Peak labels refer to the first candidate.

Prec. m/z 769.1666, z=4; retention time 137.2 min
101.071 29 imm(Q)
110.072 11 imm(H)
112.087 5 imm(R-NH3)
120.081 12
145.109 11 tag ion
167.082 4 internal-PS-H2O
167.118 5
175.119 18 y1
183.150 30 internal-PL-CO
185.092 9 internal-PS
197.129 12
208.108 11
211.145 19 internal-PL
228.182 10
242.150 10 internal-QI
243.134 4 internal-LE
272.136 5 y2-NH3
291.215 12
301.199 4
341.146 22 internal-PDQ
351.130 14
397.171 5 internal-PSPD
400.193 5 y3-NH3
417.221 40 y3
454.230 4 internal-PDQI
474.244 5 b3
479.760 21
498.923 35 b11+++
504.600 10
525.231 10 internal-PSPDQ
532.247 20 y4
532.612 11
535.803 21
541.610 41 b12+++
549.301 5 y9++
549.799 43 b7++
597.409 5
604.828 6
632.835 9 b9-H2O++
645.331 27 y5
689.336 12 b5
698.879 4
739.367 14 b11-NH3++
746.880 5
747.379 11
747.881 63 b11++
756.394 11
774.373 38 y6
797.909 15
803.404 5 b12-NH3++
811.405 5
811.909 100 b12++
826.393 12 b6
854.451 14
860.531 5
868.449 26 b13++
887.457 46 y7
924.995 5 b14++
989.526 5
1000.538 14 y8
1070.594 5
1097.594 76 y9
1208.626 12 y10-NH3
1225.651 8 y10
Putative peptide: [+144.1021]-SNQTNHK[+144.1021]PSPDQIIQPLLELDQNR (99%)
Protein: ELKS/Rab6-interacting/CAST family member 1 (Erc1, Q99MI1)
Position in protein: 1001-1024
Organism: Mus musculus
Neutral mass: 3072.637 Da
Residues whose order the peaks leave open: S1-Q3, T4-N5, P8-D11, Q22-N23

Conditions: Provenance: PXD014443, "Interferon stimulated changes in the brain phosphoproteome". The sample is from Mus musculus. Conditions of this sample: material: primary astrocytes; extract: singly phosphorylated peptides; fraction: 2. Enzyme: trypsin. MS/MS acquired on Q Exactive.